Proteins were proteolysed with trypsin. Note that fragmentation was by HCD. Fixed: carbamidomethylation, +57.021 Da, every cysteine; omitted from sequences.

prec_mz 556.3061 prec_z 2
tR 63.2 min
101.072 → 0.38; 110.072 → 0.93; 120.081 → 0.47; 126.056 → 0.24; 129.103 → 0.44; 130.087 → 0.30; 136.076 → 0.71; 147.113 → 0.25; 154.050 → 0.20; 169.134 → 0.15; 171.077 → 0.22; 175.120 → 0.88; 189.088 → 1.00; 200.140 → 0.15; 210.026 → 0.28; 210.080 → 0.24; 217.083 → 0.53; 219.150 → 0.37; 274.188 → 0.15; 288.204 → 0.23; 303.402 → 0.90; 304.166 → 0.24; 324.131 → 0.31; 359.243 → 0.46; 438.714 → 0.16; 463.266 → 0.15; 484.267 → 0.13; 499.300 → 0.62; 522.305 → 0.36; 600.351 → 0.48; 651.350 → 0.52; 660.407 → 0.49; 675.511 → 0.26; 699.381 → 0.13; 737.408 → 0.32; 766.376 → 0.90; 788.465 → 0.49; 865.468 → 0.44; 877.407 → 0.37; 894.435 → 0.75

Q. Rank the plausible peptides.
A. VFGAHTPQVR
Chance of being right: 99%

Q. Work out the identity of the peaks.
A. {"175.120": "y1", "274.188": "y2", "499.300": "y4", "600.351": "y5", "737.408": "y6", "865.468": "y8", "304.166": "b3", "219.150": "a2", "101.072": "Imm-Q", "110.072": "Imm-H", "120.081": "Imm-F"}
Probably mixed in: SEQDEYALR [z=2] - b2 217.083, y2 288.204, y3 359.243, y4 522.305, y5 651.350, y6 766.376, y7 894.435